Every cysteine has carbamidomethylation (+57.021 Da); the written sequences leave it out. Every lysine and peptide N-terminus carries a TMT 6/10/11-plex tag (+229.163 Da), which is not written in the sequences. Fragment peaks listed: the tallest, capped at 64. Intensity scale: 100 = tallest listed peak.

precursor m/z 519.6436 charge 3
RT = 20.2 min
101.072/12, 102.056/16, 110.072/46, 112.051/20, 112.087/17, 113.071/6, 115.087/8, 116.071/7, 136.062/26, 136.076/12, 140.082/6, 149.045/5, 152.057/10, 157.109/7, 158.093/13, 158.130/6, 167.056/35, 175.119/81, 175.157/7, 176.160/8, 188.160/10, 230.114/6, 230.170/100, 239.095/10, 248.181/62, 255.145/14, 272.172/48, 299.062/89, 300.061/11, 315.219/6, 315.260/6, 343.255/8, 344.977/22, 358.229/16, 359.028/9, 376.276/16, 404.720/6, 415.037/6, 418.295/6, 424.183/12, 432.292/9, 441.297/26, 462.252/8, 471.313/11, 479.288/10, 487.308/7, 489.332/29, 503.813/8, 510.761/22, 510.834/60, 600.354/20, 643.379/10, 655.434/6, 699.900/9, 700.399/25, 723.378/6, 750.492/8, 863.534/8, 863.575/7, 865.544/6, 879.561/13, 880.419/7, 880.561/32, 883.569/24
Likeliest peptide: QIEAQEKPR
Conf.: 99%
Not ruled out: none found
Modifications: only the fixed ones | Calculated mass: 1555.9088 Da | Protein: Spectrin beta chain, non-erythrocytic 1 (SPTBN1, Q01082) | Organism: Homo sapiens | Order taken from the database: A4-E6
Identified fragments:
imm. Q	101.072
imm. E	102.056
imm. R-NH3	112.087
y1-H2O	157.109
y1-NH3	158.093
y1	175.119
cleaved tag	230.170
y2-NH3	255.145
y2	272.172
y3^2	315.219
b1	358.229
b2	471.313
y6^2	479.288
b3	600.354
b7^2	643.379

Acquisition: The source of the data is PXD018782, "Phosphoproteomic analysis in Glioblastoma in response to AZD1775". Taxonomy: Homo sapiens. Digestion was done with trypsin. Fragmentation: HCD.